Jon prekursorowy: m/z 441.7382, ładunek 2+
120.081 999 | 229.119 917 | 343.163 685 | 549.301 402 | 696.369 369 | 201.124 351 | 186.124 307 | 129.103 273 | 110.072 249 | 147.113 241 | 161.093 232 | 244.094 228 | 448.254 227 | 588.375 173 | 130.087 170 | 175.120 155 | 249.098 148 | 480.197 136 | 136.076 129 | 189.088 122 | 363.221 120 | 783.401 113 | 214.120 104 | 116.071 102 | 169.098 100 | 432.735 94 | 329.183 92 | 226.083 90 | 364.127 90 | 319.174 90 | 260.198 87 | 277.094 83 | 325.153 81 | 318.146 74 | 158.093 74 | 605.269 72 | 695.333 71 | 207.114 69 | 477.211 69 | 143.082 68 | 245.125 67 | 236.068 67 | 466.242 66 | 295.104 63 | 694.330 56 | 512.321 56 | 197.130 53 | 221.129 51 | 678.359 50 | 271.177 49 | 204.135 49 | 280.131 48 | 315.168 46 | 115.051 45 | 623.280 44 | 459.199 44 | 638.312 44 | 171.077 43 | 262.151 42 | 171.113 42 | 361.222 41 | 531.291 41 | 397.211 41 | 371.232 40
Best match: [Acetyl]-DHSIQIK
Match confidence: fairly high
Modifications: acetylation on the N-terminus; Chemical formula: C38H63N11O13; Calculated monoisotopic mass: 881.4607 Da; Precursor error: +1.3 ppm; Share of listed intensity explained: 20%; Cleavages seen: 4 of 6; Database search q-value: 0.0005; Source protein: Laminin subunit alpha-3 (LAMA3, Q16787); Protein positions: 2679-2685; Organism: Homo sapiens; Neutral mass: 881.462 Da; Residues whose order the peaks leave open: S3-Q5
Annotated peaks: imm(H) at 110.072, y1-18 at 129.103, y1-17 at 130.087, y1 at 147.113, y2 at 260.198, b2-18 at 277.094, b2 at 295.104, y6(2+) at 363.221, b3-18 at 364.127, y3-17 at 371.232, precursor-18(2+) at 432.735, b4-18 at 477.211, y5 at 588.375, b5-18 at 605.269, b5 at 623.280

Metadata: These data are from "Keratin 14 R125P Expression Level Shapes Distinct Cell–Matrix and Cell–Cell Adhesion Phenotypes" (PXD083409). The sample originates from Homo sapiens. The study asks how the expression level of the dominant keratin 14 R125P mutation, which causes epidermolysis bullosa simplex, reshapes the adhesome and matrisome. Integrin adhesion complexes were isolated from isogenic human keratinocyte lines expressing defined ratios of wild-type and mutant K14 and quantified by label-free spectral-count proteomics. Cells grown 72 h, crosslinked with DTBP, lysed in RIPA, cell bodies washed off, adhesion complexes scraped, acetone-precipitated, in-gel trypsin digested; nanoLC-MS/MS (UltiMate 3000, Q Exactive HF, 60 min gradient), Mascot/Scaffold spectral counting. Experimental condition: material: integrin adhesion complexes from keratinocytes; time: 72 h culture; extract: DTBP-crosslinked integrin adhesion complex isolation, in-gel trypsin digestion. Protease for the digest: trypsin. Spectra were acquired on Q Exactive HF.